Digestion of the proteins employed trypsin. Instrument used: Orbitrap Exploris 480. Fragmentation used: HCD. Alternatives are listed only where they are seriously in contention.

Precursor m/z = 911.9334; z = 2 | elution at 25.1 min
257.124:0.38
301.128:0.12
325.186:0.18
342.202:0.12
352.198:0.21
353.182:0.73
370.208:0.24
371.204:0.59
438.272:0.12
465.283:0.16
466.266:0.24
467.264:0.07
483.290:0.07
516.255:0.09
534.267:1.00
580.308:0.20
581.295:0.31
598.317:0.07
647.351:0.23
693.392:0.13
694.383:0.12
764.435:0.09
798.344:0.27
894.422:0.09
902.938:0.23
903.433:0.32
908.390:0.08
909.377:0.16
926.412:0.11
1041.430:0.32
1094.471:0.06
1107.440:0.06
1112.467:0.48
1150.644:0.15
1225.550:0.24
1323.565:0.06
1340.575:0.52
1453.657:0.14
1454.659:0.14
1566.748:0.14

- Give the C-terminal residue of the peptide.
  K (lysine).

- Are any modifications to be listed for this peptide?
  Yes, report trioxidation on C10.

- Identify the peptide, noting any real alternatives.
  QQLIDLADQC(triox)LYHSK
Match probability: 90%

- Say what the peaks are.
  m/z 257.124: b2
m/z 301.128: int. YH
m/z 342.202: int. LID
m/z 352.198: b3-H2O
m/z 353.182: b3-NH3
m/z 370.208: b3
m/z 371.204: y3
m/z 465.283: b4-H2O
m/z 466.266: b4-NH3
m/z 483.290: b4
m/z 516.255: y4-H2O
m/z 534.267: y4
m/z 580.308: b5-H2O
m/z 581.295: b5-NH3
m/z 598.317: b5
m/z 647.351: y5
m/z 693.392: b6-H2O
m/z 694.383: b6-NH3
m/z 764.435: b7-H2O
m/z 798.344: y6
m/z 902.938: precursor-H2O^2+
m/z 903.433: precursor-H2O^2+ 13C
m/z 908.390: y7-H2O
m/z 909.377: y7-NH3
m/z 1041.430: y8
m/z 1112.467: y9
m/z 1225.550: y10
m/z 1340.575: y11
m/z 1453.657: y12
m/z 1454.659: y12 13C
m/z 1566.748: y13

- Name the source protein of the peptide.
  diguanylate cyclase (HNV28_36875, A0A7Y4IR32), residues 682 to 696 (other genes whose proteins hold it: 1).